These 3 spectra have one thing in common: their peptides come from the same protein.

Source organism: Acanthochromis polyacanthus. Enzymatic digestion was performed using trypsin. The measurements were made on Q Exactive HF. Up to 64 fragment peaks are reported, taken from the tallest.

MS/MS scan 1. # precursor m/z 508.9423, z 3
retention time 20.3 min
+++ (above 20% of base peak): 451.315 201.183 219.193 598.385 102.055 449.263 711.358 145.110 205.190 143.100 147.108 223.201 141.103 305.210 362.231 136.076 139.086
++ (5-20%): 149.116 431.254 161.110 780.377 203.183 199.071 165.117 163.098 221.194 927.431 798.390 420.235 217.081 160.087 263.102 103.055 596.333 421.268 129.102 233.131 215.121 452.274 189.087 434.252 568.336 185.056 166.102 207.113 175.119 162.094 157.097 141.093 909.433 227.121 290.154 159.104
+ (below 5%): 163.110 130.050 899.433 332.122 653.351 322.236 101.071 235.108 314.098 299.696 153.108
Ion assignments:
451.315 y1
598.385 y2
299.696 y2(2+)
362.231 b1
449.263 b2
596.333 b3
711.358 b4
798.390 b5
927.431 b6
431.254 b2-18
780.377 b5-18
421.268 a2
568.336 a3
899.433 a6
102.055 imm E
305.210 intact tag
Proposed sequence: (itraq8)-GSFDSEFK(itraq8)
ID confidence: confident, 99%

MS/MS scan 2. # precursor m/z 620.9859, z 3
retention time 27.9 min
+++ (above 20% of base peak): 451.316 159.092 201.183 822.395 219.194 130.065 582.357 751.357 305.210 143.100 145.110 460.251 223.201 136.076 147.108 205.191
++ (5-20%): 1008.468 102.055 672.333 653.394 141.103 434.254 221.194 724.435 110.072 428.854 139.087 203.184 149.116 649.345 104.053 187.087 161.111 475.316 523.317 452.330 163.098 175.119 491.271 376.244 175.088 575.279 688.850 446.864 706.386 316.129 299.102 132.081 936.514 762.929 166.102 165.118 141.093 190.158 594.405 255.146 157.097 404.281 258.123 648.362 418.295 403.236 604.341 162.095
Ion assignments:
451.316 y1
582.357 y2
653.394 y3
724.435 y4
434.254 b1
491.271 b2
751.357 b4
822.395 b5
1008.468 b6
102.055 imm E
104.053 imm M
159.092 imm W
305.210 intact tag
Proposed sequence: (itraq8)-EGMEAWEAAMK(itraq8)
ID confidence: confident, 99%
Further peaks fit a co-eluting peptide: (itraq8)-AGSQLAAAEHGIIIVAPDTSPR (4+), giving y1 175.119, y4 460.251, y5 575.279, b4 648.362, y6 672.333

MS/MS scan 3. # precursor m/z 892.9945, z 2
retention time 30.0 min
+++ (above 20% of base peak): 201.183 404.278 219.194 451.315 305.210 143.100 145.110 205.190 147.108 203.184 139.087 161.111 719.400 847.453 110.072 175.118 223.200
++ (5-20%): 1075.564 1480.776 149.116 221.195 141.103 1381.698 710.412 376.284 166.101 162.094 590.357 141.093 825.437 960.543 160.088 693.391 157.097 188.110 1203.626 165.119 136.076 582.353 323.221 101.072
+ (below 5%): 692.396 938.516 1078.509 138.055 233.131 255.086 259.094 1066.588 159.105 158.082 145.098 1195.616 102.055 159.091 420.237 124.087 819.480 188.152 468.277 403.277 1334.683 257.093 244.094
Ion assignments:
451.315 y1
582.353 y2
710.412 y3
825.437 y4
938.516 y5
1066.588 y6
1195.616 y7
1381.698 y8
404.278 b1
590.357 b2
719.400 b3
847.453 b4
960.543 b5
1075.564 b6
1203.626 b7
1334.683 b8
693.391 y3-17
376.284 a1
101.072 imm Q
102.055 imm E
159.091 imm W
305.210 intact tag
Proposed sequence: (itraq8)-VWEQIDQMK(itraq8)
ID confidence: confident, 99%

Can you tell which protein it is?
Cytoplasmic dynein 1 heavy chain 1 (A0A3Q1GM75).